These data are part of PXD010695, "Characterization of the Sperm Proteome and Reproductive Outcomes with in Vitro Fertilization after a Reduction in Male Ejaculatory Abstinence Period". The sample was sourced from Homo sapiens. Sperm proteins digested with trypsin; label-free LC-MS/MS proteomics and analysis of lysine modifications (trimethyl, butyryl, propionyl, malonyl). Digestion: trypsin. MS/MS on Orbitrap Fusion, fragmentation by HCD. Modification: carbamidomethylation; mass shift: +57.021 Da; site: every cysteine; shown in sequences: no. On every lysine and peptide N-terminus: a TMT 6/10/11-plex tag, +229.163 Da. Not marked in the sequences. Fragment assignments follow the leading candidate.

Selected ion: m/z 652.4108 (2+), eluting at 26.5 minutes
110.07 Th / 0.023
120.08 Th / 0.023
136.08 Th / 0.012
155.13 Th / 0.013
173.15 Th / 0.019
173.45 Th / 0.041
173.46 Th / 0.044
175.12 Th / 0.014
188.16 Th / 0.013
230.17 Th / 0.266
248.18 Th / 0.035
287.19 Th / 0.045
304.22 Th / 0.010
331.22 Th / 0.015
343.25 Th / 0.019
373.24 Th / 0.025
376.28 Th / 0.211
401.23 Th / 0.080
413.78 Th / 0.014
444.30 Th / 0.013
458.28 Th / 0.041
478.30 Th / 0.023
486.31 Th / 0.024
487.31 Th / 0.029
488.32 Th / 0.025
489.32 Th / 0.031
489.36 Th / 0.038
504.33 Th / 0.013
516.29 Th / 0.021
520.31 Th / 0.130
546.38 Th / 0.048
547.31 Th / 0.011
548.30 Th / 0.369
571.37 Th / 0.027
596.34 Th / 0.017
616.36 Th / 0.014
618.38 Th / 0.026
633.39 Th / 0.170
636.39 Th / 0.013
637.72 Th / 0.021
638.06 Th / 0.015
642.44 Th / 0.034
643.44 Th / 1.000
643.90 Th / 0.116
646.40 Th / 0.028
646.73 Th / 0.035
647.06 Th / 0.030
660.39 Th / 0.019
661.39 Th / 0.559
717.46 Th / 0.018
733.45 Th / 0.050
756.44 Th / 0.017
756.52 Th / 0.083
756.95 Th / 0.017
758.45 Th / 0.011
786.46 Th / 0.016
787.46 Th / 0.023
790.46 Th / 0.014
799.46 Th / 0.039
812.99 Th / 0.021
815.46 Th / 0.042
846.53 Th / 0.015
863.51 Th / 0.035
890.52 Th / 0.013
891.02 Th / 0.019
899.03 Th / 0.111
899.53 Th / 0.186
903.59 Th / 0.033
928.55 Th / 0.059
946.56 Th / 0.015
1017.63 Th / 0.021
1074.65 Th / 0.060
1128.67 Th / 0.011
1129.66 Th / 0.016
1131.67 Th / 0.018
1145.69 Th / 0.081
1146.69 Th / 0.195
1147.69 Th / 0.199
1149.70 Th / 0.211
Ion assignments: 376.28 y1 +K | 489.36 y2 +L | 546.38 y3 +G | 643.44 y4 +P | 756.52 y5 +I | 903.59 y6 +F | 1017.63 y7 +N | 287.19 b1 +G | 401.23 b2 +N | 548.30 b3 +F | 661.39 b4 +I | 815.46 b6 +PG | 928.55 b7 +L | 373.24 a2 | 520.31 a3 | 633.39 a4 | 787.46 a6 | 643.90 precursor-NH3 2+ | 120.08 imm(F) | 230.17 intact tag
Best hit: GNFIPGLK
Estimated confidence: secure
Close rivals: nothing close
Chemical formula: C56[13C]8H104N12[15N]2O14
Theoretical neutral mass: 1302.8066 Da
Backbone bonds with an ion: 7 of 7
From protein: Pyruvate dehydrogenase E1 component subunit alpha, testis-specific form, mitochondrial (PDHA2, P29803)
Location: 244-251